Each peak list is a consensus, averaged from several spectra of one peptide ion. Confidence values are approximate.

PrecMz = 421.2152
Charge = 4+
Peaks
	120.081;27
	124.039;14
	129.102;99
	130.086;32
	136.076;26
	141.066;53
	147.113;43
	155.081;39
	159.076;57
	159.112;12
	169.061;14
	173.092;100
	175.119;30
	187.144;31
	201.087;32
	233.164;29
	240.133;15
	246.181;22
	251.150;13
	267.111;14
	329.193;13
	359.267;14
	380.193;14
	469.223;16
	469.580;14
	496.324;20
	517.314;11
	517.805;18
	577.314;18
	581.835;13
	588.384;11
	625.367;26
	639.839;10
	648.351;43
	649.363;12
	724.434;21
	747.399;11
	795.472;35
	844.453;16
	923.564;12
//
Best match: AEGEDEQKAVEHLVK
Conf.: 99%
Modified residues: none
Elemental formula: C71H116N20O27
Calculated monoisotopic mass: 1680.8319 Da
Share of listed intensity explained: 56%
Source protein: Phosphocarrier protein HPr (ptsH, P0AA04)
Position in protein: 65-79
Organism: Escherichia coli
Assignments: [(147.113, "y1+"), (246.181, "y2+"), (359.267, "y3+"), (496.324, "y4+"), (625.367, "y5+"), (724.434, "y6+"), (795.472, "y7+"), (923.564, "y8+"), (648.351, "y11++"), (201.087, "b2+"), (129.102, "y1-H2O+"), (130.086, "y1-NH3+"), (517.314, "y9-H2O++"), (517.805, "y9-NH3++"), (581.835, "y10-H2O++"), (639.839, "y11-NH3++"), (173.092, "a2+"), (251.150, "internal HL"), (267.111, "internal EH"), (380.193, "internal EHL")]

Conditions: Species: Escherichia coli. Fragmented using HCD.